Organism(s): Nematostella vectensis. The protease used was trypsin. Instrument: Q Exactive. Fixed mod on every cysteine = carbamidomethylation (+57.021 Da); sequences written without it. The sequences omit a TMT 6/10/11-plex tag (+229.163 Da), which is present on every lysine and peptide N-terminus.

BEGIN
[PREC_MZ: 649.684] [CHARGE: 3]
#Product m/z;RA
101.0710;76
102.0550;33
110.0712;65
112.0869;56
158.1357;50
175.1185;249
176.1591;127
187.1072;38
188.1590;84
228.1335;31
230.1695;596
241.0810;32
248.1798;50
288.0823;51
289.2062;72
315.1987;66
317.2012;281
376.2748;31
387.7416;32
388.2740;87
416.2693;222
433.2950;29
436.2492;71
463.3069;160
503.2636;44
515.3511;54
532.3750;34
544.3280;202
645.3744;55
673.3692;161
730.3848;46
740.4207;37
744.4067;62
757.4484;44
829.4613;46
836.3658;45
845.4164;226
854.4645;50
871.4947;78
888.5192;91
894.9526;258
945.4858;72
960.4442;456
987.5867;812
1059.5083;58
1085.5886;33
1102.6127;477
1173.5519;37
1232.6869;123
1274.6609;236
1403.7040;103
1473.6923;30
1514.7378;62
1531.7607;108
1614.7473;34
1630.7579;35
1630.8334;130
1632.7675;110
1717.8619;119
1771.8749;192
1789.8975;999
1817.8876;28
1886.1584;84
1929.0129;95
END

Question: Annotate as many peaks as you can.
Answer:
* 987.5867 = y6
* 230.1695 = whole tag
* 1102.6127 = y7
* 960.4442 = b7
* 317.2012 = b1
* 175.1185 = y1
* 1274.6609 = y9
* 845.4164 = b6
* 416.2693 = b2
* 544.3280 = b3
* 673.3692 = b4
* 1630.8334 = y12
* 1531.7607 = y11
* 1403.7040 = y10
* 888.5192 = y5
* 388.2740 = a2
* 871.4947 = y5-NH3
* 101.0710 = imm Q
* 289.2062 = a1
* 436.2492 = y5-NH3²⁺
* 315.1987 = y3-NH3²⁺
* 1514.7378 = y11-NH3
* 1059.5083 = b8
* 112.0869 = imm R-NH3
* 645.3744 = a4
* 515.3511 = y2-NH3
* 288.0823 = internal GDD
* 730.3848 = b5
* 757.4484 = y4-NH3
* 1173.5519 = b9
* 532.3750 = y2
* 102.0550 = imm E
* 1085.5886 = y7-NH3
* 387.7416 = y4²⁺
* 228.1335 = internal VQ

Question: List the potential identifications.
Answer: SVQEGDDVNQNKR (99%)

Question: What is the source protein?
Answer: Class II aldolase/adducin N-terminal domain-containing protein (NEMVEDRAFT_v1g204900, A7S0I0), residues 439 to 451.

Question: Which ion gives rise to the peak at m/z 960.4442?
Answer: m/z 960.4442 is due to b7, that is, the first 7 residues (SVQEGDD), charge 1+.

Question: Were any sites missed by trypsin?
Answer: No cut occurred after K12, so the count is 1.